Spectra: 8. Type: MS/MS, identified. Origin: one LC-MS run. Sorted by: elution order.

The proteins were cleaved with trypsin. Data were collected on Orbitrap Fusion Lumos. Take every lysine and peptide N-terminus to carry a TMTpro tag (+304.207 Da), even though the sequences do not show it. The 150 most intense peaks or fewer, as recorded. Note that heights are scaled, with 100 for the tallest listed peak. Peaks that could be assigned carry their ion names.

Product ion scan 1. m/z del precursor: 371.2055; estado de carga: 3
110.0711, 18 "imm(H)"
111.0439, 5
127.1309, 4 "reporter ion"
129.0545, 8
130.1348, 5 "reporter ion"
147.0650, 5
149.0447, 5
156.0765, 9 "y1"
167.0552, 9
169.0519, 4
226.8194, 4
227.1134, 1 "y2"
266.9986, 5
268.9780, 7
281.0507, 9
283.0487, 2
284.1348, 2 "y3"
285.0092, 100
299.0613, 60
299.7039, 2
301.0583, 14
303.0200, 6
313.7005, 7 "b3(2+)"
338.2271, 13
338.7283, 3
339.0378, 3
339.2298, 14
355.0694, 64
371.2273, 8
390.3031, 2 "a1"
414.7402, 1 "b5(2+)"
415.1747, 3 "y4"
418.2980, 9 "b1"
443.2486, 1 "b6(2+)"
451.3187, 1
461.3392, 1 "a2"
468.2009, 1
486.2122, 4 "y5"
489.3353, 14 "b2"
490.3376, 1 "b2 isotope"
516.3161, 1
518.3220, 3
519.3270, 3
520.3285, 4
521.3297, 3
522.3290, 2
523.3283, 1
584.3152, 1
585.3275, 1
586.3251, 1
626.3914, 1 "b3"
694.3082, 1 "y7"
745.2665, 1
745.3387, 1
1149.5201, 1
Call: LAHAMGAH - 0.99

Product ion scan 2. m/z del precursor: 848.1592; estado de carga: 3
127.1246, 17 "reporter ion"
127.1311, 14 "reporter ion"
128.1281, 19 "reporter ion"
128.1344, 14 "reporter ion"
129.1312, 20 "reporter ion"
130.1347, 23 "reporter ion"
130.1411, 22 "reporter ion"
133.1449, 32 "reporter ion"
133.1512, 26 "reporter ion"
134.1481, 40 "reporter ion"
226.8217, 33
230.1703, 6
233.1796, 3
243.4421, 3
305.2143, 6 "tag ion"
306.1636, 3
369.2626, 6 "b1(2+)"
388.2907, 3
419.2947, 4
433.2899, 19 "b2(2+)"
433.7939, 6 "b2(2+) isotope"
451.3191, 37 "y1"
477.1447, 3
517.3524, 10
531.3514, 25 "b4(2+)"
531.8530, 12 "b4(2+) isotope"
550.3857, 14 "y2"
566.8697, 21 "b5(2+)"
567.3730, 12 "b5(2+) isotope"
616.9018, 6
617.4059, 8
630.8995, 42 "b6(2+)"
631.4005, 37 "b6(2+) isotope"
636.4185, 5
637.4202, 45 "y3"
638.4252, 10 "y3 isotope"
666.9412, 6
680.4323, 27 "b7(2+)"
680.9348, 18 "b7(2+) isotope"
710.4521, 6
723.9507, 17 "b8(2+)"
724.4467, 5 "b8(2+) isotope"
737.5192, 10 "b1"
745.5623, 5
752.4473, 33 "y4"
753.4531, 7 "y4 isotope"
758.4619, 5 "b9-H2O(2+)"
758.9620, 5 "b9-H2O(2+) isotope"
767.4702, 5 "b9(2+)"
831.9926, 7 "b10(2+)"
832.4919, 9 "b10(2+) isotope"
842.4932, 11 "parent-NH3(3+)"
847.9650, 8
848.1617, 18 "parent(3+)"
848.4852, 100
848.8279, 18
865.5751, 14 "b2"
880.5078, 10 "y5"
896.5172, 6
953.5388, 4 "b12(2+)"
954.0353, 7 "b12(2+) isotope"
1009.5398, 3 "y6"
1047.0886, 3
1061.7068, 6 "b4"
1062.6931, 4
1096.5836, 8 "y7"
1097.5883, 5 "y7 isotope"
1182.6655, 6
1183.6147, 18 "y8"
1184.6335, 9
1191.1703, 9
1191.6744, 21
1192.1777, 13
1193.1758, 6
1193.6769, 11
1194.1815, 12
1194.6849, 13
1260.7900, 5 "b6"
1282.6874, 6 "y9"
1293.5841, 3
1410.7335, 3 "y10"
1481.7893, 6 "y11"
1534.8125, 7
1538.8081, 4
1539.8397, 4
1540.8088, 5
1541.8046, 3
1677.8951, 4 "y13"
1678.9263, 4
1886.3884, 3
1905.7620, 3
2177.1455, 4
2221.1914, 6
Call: KQPVAQVSSEQN[Deamidated]SVK - 0.98

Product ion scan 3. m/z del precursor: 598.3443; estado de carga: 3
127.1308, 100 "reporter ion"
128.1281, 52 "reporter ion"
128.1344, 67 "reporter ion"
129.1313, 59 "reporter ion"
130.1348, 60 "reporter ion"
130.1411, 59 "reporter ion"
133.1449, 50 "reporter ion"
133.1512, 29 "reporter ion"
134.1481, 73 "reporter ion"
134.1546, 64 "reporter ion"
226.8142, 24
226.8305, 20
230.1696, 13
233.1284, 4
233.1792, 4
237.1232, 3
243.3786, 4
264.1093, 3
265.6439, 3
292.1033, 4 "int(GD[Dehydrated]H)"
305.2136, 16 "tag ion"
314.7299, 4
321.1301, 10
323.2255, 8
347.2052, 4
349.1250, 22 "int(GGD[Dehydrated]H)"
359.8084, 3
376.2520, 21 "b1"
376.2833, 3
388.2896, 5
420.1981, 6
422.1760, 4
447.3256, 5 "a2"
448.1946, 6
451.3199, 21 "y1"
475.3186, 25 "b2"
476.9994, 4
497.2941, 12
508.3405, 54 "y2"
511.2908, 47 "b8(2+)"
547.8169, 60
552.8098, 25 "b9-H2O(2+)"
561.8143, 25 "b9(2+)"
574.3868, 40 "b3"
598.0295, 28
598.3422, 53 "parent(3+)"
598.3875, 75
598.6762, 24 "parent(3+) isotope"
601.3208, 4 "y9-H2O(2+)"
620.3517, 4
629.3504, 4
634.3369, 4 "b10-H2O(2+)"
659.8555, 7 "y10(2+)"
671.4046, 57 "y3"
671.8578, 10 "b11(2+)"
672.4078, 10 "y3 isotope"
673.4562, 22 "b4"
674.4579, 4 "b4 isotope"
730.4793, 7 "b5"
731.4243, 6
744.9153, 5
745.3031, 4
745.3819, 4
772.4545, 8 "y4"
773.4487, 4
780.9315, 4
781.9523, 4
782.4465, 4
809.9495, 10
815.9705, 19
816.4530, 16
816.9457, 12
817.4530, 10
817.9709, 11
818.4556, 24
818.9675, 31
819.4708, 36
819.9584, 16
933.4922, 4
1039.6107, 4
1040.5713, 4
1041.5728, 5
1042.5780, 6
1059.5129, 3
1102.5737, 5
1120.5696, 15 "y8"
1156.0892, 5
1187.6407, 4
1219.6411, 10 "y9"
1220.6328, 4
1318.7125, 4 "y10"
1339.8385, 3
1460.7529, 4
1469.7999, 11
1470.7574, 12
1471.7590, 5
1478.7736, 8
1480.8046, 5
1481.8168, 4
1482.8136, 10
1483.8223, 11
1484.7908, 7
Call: AVVVGGD[Dehydrated]HTYGK - 0.85

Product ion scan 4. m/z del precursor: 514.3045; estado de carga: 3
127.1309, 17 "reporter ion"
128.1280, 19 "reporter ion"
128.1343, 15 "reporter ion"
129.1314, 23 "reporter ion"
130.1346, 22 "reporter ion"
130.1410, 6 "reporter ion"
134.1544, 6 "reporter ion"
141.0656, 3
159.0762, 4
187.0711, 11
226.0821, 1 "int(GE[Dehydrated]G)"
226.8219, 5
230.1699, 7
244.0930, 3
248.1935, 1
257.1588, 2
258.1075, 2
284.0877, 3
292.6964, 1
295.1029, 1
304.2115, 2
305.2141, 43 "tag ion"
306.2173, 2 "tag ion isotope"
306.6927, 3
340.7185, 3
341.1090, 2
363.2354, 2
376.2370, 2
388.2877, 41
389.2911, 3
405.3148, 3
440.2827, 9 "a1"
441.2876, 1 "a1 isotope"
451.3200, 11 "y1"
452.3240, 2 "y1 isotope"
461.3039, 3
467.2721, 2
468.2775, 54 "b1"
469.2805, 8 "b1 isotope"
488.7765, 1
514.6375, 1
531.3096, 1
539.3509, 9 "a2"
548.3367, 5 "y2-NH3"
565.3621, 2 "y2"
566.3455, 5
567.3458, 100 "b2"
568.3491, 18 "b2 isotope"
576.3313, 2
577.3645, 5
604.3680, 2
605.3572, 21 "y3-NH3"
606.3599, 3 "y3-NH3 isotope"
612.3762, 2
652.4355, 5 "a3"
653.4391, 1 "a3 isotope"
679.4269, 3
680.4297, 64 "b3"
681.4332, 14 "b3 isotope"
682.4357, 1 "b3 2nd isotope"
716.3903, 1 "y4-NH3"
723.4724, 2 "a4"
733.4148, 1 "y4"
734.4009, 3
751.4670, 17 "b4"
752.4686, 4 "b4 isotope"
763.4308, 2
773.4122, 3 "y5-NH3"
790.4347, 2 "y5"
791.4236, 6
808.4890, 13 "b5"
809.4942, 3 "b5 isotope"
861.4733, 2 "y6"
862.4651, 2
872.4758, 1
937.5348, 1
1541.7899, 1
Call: YVLAGE[Dehydrated]GNK - 0.90

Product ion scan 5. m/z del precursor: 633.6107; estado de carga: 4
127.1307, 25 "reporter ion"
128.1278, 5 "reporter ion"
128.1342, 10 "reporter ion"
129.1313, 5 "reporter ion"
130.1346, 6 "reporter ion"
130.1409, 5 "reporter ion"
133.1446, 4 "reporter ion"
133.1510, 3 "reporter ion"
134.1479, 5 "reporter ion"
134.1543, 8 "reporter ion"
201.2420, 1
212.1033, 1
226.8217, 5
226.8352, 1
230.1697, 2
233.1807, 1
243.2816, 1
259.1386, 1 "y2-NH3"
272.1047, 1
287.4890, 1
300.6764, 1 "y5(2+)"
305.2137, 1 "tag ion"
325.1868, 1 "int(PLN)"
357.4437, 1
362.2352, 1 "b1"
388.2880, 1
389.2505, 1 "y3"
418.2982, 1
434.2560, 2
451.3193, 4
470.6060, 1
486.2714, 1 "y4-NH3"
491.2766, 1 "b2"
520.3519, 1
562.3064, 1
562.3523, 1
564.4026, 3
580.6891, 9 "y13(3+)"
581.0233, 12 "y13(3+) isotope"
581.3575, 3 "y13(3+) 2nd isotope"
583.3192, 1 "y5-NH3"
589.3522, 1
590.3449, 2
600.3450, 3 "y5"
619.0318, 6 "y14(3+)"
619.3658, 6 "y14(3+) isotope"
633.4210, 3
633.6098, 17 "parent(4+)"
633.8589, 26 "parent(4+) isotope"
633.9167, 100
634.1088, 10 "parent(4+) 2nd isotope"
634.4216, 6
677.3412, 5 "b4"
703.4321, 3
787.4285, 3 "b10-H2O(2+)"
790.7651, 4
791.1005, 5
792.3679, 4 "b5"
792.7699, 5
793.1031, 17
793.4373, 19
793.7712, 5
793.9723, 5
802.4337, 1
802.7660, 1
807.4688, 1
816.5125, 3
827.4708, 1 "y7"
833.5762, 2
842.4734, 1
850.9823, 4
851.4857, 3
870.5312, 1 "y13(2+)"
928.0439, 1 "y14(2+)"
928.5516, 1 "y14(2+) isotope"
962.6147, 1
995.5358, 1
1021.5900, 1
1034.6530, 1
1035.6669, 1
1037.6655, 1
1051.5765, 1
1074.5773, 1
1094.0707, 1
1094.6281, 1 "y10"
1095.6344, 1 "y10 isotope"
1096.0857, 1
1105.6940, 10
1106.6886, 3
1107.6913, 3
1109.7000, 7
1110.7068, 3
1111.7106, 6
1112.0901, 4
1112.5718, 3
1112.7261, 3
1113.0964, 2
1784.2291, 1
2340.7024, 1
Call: GEADN[Deamidated]GRKGPLNLPNLTR - 0.90

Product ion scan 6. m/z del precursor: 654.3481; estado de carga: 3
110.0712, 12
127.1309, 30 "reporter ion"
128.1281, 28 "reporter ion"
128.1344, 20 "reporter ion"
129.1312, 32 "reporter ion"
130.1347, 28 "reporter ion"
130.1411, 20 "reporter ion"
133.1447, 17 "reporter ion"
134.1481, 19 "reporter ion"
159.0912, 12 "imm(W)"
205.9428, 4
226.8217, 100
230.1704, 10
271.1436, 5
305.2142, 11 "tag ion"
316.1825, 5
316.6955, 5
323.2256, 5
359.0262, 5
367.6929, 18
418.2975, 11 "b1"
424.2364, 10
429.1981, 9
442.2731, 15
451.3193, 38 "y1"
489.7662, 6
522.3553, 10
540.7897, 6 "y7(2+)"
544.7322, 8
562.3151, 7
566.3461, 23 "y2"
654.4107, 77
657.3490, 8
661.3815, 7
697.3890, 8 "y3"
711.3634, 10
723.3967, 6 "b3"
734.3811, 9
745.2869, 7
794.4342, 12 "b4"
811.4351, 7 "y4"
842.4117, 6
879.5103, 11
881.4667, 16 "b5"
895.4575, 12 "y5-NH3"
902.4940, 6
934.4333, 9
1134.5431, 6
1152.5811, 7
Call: IW[Trp->Kynurenin]DASPATNMDK - 0.90

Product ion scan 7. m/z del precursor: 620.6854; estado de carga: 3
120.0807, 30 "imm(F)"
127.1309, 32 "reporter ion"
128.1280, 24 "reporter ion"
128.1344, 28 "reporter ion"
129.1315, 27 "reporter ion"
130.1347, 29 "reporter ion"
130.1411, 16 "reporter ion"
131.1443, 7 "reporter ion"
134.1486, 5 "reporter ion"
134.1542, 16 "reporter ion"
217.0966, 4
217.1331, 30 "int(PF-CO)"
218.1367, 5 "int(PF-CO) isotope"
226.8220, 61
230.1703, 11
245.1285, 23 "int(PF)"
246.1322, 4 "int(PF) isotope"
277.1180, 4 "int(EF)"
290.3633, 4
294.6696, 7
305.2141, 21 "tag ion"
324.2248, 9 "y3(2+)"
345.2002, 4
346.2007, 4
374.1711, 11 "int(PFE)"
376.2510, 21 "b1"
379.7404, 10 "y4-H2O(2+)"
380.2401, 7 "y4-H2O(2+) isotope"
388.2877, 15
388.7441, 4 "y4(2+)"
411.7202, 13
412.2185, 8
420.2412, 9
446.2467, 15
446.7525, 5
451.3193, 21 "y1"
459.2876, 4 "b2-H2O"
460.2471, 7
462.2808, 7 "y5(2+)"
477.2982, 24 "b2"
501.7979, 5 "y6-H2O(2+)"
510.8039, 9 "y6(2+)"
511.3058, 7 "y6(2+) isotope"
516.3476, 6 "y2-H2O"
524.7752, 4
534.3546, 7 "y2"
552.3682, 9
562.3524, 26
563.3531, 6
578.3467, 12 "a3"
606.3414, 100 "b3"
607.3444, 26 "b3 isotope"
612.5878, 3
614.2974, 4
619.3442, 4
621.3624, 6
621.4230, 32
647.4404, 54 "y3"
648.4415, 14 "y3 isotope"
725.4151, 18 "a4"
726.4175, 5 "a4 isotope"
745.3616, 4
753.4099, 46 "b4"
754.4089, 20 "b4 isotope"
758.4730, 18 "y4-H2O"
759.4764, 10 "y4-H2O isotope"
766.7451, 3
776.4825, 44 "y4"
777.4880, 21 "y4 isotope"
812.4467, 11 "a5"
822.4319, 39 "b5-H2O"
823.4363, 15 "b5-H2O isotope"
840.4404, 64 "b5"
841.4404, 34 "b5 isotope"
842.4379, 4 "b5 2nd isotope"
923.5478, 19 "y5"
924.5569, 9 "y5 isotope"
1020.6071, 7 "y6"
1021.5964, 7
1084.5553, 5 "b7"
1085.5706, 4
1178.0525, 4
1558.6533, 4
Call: ATEFSPFELT[Dehydrated]K - 0.85

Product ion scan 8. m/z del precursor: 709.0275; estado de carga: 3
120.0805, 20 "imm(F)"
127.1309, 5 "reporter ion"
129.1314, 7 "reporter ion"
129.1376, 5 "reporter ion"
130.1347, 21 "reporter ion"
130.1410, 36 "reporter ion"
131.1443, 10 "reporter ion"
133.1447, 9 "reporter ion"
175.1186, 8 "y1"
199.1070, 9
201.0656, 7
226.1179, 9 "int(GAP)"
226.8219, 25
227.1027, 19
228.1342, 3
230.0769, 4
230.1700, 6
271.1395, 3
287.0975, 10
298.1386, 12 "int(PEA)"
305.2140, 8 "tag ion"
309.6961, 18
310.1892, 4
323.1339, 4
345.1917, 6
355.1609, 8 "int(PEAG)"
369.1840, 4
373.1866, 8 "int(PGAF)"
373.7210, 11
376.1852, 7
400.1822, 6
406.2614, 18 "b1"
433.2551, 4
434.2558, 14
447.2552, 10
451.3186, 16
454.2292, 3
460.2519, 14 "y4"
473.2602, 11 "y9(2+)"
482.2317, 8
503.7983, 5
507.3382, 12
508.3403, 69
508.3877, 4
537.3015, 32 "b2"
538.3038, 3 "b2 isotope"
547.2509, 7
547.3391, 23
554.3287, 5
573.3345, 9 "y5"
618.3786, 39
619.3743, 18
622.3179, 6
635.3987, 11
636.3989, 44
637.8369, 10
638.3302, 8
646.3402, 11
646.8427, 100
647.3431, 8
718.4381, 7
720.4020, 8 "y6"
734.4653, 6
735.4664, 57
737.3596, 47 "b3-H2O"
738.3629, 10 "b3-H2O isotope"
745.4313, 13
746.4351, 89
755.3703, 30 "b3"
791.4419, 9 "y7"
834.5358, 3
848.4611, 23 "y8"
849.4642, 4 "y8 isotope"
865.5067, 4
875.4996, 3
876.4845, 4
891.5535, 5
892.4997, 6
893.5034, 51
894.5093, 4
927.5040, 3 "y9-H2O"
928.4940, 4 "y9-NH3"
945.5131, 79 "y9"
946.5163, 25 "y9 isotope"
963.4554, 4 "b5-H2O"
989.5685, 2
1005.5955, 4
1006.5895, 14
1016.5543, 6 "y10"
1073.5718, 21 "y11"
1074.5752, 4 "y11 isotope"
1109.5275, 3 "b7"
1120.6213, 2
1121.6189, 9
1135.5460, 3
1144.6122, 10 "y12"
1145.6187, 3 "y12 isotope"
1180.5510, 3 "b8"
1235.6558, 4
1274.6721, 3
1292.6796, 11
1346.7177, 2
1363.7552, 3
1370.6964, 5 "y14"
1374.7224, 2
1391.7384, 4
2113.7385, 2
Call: TMW[Dioxidation]PEAGAPGAFIAVDR - 0.90